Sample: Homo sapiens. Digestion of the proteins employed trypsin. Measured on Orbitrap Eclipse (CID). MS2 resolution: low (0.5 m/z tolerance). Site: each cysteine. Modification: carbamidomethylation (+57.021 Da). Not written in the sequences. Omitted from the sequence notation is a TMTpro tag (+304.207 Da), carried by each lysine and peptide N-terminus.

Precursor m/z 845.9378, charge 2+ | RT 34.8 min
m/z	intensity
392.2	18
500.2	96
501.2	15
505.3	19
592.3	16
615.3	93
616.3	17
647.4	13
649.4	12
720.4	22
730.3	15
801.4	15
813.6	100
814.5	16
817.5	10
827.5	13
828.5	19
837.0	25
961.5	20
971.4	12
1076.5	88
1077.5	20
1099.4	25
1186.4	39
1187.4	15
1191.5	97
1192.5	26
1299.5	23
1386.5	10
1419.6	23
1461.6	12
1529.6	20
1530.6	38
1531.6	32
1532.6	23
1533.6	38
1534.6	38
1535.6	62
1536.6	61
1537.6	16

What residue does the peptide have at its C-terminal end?
Arginine (R).

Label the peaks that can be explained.
y4 (500.2) | y5 (615.3) | y6 (730.3) | y8 (971.4) | y10 (1099.4) | y11 (1186.4) | y12 (1299.5) | b1 (392.2) | b2 (505.3) | b3 (592.3) | b4 (649.4) | b5 (720.4) | b7 (961.5) | b8 (1076.5) | b9 (1191.5) | b11 (1419.6) | precursor-H2O 2+ (837.0) | y4 M+1 (501.2) | y5 M+1 (616.3) | b8 M+1 (1077.5) | y11 M+1 (1187.4) | b9 M+1 (1192.5)

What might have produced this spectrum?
{"SLSGAQIDDNNPR": 0.99}